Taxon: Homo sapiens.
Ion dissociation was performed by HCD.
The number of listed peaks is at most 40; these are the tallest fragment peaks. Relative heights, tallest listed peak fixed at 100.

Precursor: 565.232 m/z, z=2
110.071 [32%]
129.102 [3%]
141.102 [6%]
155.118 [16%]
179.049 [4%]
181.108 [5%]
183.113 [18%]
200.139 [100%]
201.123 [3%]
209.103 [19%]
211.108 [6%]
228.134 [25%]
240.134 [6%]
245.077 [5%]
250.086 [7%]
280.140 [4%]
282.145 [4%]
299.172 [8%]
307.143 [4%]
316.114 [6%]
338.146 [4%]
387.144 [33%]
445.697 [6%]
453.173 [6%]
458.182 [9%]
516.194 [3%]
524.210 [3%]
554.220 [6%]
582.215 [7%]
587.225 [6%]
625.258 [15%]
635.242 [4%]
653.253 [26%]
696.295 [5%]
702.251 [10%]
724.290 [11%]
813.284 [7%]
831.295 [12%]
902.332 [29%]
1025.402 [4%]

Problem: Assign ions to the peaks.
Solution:
179.049  y_1 +C(+57.02)
250.086  y_2 +A
387.144  y_3 +H
458.182  y_4 +A
587.225  y_5 +E
702.251  y_6 +D
831.295  y_7 +E
902.332  y_8 +A
228.134  b_2 +NL
299.172  b_3 +A
813.284  y_7-H2O
211.108  b_2-NH3
282.145  b_3-NH3
200.139  a_2
181.108  internal AH-CO
209.103  internal AH
245.077  internal ED
280.140  internal AHA
316.114  internal AED
338.146  internal EAH
453.173  internal DEAH
110.071  immonium H

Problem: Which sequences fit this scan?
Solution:
1. NLAEDEAHAC(+57.02), 0.99

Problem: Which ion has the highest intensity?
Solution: m/z 200.139 corresponds to a_2, i.e. the first 2 residues (NL), charge 1+, minus CO.